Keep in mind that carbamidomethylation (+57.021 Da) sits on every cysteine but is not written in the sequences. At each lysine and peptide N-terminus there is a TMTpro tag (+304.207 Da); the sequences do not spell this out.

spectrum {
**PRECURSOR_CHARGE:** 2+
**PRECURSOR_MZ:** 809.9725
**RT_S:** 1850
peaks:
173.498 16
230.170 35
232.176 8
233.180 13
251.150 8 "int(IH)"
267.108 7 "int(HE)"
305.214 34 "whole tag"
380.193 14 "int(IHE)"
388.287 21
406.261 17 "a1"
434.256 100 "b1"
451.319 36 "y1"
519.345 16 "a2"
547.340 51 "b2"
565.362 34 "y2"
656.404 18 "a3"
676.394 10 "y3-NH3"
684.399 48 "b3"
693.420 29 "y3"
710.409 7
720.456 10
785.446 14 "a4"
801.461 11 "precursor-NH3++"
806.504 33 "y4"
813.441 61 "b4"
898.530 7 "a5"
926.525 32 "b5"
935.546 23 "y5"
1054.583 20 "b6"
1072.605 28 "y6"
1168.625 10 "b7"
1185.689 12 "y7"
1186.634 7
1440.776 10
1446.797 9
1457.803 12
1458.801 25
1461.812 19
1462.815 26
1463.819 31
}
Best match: EIHELQNK
Match probability: 99%
Calculated monoisotopic mass: 1617.9336 Da; Precursor error: -1.9 ppm; Intensity explained: 73%; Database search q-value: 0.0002; Observed mass: 1617.930 Da

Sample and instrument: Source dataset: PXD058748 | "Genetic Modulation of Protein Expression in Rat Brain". Sample source (organism): Rattus norvegicus. Conditions of this sample: material: whole brain. Digestion: trypsin. Fragmentation: HCD; instrument: Orbitrap Fusion.